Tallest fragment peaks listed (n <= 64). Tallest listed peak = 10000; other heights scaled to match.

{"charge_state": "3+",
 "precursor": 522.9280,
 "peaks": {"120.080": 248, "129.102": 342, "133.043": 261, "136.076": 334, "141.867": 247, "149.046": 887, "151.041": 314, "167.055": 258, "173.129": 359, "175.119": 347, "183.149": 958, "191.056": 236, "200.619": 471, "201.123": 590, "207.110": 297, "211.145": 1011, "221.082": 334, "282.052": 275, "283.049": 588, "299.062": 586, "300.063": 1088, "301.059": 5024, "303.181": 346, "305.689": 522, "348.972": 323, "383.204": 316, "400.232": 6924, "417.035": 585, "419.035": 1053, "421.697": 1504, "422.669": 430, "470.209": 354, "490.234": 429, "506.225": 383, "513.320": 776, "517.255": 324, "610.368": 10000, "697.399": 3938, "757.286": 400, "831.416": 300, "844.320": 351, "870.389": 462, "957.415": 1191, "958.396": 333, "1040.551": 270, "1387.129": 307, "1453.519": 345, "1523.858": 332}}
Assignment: HKDEC(+57.02)SLSPLPAGR, 0.99
Modifications: carbamidomethylation on C5 | Molecular formula: C65H107N21O22S | Share of listed intensity explained: 62% | Bond coverage: 7 of 13 | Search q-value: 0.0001 | Order not shown by the fragments: H1-S6, A12-G13
Peak assignments: 133.043 -> imm. C(cam), 173.129 -> int(SL-CO), 175.119 -> y1, 183.149 -> int(PL-CO), 200.619 -> y4++, 201.123 -> int(SL), 211.145 -> int(PL), 303.181 -> y3, 305.689 -> y6++, 383.204 -> y4-NH3, 400.232 -> y4, 470.209 -> b8-H2O++, 513.320 -> y5, 517.255 -> p-NH3+++, 610.368 -> y6, 697.399 -> y7, 757.286 -> b6, 870.389 -> b7, 957.415 -> b8

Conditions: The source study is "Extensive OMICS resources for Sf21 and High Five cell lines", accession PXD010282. The study covers Spodoptera frugiperda and Trichoplusia ni. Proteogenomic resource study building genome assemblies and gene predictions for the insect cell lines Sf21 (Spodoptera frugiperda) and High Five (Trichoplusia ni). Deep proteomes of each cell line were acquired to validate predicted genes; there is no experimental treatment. Recorded for this sample: strain: High Five; material: cells; extract: tryptic peptides, high pH reversed-phase prefractionated; method: MaxQuant Andromeda peak list, HCD FTMS. Digestion of the proteins employed trypsin. Charge deconvolution was applied to those fragments whose charge was readable.